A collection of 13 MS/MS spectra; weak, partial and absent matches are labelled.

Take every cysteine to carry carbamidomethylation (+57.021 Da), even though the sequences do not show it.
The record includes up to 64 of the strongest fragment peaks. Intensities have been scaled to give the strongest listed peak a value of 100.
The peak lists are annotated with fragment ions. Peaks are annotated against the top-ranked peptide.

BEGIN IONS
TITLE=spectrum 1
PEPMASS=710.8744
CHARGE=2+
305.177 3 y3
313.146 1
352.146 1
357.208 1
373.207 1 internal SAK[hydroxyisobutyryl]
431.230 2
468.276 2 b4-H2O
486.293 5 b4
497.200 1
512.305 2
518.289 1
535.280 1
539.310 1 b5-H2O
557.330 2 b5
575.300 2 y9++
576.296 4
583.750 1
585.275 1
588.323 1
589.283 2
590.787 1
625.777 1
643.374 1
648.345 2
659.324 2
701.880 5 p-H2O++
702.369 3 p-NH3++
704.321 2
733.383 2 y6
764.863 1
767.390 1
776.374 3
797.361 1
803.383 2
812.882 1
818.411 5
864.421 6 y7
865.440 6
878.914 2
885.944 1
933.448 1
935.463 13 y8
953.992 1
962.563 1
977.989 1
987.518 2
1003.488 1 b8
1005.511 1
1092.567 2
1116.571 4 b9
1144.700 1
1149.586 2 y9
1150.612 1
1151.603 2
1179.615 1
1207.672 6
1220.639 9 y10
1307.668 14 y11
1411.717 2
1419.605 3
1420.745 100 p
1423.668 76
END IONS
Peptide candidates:
- ISAK[hydroxyisobutyryl]AMEWISAK (prob. 90%)
Stretches of unproven order: E7-W8, S10-K12

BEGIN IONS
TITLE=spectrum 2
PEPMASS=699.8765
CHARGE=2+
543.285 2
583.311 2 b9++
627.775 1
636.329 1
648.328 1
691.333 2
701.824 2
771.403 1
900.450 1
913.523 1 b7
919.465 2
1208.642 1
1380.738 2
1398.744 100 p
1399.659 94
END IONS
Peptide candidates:
- RPAVK[hydroxyisobutyryl]QFHDSK (prob. 30%)

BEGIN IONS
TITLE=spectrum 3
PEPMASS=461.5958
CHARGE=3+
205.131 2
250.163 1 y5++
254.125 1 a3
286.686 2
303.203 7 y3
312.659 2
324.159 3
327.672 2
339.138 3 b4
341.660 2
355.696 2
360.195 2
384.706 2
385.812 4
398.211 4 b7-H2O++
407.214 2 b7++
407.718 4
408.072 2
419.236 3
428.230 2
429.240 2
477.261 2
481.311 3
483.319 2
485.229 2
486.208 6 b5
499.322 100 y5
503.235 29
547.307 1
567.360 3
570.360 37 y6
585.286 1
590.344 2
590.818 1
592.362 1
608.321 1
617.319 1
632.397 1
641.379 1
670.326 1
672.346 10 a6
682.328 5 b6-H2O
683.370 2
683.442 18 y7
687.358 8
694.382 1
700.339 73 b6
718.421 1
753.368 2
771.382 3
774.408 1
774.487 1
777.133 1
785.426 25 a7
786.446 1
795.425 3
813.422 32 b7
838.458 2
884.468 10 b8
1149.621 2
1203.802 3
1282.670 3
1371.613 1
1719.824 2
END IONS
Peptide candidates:
- SGHGFK[hydroxyisobutyryl]LAPVVGK (prob. 90%)
Stretches of unproven order: S1-G4, P9-V10, V11-K13

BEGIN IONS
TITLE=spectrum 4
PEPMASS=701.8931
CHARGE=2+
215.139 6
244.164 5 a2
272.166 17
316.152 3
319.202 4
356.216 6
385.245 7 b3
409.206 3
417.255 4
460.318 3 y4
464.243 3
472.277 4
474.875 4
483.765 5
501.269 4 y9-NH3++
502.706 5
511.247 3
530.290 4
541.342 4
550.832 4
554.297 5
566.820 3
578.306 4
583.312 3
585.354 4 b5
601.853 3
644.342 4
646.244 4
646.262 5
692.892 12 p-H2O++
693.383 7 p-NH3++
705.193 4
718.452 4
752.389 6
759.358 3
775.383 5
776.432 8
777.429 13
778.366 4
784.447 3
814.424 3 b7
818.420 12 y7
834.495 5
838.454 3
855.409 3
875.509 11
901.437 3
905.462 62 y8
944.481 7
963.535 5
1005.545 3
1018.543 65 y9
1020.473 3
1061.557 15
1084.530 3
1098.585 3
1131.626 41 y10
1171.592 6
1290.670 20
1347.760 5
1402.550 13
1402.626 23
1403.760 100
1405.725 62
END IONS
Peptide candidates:
- GK[hydroxyisobutyryl]LLSNDEVTIK (prob. 90%)
Stretches of unproven order: G1-K2, N6-D7, V9-K12

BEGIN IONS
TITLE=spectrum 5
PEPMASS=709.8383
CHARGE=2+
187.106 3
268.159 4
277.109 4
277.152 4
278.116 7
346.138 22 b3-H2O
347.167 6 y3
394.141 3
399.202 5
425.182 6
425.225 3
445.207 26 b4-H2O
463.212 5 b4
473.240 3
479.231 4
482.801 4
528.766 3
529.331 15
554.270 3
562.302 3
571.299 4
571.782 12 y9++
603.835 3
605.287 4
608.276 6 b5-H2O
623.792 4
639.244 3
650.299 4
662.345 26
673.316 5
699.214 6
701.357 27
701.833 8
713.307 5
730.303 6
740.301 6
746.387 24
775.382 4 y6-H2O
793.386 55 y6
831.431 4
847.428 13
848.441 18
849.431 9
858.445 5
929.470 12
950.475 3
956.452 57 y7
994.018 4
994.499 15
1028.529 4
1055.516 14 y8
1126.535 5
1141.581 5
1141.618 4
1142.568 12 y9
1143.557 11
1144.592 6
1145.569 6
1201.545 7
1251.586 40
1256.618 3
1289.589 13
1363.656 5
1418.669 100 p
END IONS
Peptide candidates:
- EFSVYM[Oxidation]TK[Butyryl]DGR (prob. 85%)
Stretches of unproven order: E1-F2, M6-K8, D9-R11

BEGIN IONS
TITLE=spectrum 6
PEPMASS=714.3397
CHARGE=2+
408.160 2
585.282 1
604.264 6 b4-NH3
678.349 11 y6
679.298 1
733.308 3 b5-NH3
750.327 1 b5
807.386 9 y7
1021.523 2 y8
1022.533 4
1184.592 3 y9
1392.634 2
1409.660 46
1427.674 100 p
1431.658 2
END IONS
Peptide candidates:
- QDYK[hydroxyisobutyryl]EGEMTLK (prob. 40%)

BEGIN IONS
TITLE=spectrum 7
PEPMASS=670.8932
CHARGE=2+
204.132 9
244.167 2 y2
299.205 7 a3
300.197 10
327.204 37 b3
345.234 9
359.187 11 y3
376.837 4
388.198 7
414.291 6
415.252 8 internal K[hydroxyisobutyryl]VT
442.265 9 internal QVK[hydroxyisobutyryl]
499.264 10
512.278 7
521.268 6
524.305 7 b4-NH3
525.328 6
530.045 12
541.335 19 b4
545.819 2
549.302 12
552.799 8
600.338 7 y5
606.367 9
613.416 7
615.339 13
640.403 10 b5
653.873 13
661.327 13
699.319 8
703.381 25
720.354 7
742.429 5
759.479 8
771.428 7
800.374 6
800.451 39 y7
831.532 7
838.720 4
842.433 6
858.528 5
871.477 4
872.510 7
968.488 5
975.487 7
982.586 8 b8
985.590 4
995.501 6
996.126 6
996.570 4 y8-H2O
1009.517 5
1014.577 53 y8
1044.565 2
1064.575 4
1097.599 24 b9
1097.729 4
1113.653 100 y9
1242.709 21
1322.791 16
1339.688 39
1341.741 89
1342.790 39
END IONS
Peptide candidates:
- VQVK[hydroxyisobutyryl]VTQLDPK (prob. 90%)
Stretches of unproven order: V1-Q2, Q7-L8, P10-K11

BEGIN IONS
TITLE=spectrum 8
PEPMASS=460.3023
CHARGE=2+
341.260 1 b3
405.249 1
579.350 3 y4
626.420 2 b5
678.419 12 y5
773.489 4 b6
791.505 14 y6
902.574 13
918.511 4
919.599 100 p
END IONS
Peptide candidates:
- KLVK[hydroxyisobutyryl]AFK (prob. 85%)
Stretches of unproven order: K4-A5

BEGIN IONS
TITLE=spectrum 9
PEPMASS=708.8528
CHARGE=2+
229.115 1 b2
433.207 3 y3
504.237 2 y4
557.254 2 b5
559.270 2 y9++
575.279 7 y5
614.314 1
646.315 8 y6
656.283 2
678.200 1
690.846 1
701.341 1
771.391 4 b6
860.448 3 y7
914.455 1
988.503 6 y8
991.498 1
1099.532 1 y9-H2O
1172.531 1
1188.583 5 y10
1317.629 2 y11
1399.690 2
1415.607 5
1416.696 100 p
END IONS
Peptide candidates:
- VEAEQK[hydroxyisobutyryl]AAAEER (prob. 90%)
Stretches of unproven order: E10-R12

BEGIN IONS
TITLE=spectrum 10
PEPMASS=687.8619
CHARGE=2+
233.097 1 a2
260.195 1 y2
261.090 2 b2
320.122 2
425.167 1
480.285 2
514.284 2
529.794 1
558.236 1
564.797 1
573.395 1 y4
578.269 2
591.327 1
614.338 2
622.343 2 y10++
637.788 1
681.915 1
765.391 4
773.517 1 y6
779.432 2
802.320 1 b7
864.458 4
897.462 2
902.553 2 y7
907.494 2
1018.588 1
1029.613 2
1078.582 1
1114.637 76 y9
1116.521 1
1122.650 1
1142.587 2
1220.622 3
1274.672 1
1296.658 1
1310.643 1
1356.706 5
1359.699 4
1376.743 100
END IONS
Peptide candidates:
- MEPDETVK[hydroxyisobutyryl]VLK (prob. 75%)
- MEPDETVKVLK[hydroxyisobutyryl] (prob. 10%)

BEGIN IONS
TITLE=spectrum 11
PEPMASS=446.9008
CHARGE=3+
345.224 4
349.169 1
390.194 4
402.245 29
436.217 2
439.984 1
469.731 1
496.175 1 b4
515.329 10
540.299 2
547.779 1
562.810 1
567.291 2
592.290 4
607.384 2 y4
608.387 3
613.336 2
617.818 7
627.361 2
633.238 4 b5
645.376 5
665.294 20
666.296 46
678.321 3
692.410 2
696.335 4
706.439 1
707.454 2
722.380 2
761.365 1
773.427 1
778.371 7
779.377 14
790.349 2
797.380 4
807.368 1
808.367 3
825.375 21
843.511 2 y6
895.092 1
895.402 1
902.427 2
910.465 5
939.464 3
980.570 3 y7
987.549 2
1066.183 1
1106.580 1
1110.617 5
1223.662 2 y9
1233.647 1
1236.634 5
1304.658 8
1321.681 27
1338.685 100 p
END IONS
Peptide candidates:
- DNEHHVFK[hydroxyisobutyryl]VK (prob. 35%)
- DNEHHVFKVK[hydroxyisobutyryl] (prob. 5%)

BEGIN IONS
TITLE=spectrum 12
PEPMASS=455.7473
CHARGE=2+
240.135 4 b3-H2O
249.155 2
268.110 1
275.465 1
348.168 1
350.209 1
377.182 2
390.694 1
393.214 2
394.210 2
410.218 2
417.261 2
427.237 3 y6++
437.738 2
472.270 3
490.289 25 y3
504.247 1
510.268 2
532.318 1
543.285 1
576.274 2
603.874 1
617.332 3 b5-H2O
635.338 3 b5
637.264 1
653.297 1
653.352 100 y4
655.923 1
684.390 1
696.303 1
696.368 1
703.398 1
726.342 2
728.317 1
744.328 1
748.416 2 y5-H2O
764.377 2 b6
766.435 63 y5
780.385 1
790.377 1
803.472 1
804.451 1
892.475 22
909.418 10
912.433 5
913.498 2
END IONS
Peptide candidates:
- GSLYK[hydroxyisobutyryl]EK (prob. 80%)
- GSLYKEK[hydroxyisobutyryl] (prob. 10%)

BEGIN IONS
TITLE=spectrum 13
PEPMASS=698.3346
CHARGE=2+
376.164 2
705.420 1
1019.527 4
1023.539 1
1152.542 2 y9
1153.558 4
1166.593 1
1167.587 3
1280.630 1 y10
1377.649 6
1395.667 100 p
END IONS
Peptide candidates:
- DKADDDVFEK[hydroxyisobutyryl]K (prob. 25%)
- DKADDDVFEKK[hydroxyisobutyryl] (prob. 10%)

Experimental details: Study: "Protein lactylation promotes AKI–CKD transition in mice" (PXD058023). The sample was obtained from Mus musculus. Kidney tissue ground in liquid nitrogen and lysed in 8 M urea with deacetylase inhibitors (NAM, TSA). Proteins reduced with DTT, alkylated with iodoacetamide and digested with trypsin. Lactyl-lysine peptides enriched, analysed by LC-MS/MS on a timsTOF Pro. Digestion was done with trypsin. Recorded on timsTOF Pro. Fragments with a clear isotope pattern were recalculated as singly charged ions.